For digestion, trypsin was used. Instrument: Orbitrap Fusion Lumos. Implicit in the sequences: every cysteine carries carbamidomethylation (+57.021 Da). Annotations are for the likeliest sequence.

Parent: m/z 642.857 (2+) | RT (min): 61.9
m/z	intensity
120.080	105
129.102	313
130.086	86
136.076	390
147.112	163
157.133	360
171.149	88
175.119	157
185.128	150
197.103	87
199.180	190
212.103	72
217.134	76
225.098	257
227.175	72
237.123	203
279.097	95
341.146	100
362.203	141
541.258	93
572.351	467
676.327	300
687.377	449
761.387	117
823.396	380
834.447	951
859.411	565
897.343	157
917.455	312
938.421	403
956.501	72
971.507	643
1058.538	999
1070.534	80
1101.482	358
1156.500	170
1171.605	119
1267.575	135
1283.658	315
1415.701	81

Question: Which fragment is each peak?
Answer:
mz,ion
175.119,y1
572.351,y5
687.377,y6
834.447,y7
971.507,y8
1058.538,y9
227.175,b2
199.180,a2
197.103,int SH-CO
225.098,int SH
120.080,immonium F

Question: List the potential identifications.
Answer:
- LISHFN[+0.9840]GVIQR - very high, 99%